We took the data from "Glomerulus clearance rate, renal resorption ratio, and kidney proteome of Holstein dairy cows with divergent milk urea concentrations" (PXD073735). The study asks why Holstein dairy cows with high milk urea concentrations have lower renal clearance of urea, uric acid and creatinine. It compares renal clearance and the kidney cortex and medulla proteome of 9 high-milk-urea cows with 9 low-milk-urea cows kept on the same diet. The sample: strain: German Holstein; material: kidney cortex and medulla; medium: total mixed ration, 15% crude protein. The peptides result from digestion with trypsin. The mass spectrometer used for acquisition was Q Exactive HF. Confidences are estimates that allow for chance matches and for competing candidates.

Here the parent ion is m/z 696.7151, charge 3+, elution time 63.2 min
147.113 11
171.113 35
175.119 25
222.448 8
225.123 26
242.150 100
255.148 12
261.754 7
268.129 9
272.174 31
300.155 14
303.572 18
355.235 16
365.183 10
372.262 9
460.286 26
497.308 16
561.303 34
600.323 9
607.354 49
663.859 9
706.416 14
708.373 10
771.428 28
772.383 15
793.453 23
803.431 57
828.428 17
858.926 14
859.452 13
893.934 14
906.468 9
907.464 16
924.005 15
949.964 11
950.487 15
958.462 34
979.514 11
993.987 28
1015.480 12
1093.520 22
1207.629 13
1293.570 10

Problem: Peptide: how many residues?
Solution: It contains 18 residues.

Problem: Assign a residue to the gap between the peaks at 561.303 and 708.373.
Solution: The match is phenylalanine (F): gap 147.070, residue mass 147.068.

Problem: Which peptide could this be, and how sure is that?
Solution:
1. IQLQPTSIEKEIFPVM[+15.9949]AK - secure, 99%

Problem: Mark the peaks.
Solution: y1 at 147.113; y3 at 365.183; y5 at 561.303; y6 at 708.373; y8 at 950.487; y10 at 1207.629; y14(2+) at 803.431; y16(2+) at 924.005; b2 at 242.150; b3 at 355.235; y5-CH4SO at 497.308; y14-CH4SO(2+) at 771.428; y17-NH3(2+) at 979.514; b2-NH3 at 225.123

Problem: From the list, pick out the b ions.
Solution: b2 and b3.

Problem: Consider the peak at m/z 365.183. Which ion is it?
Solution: Identity of m/z 365.183: y3 - the last 3 residues (MAK), charge 1+.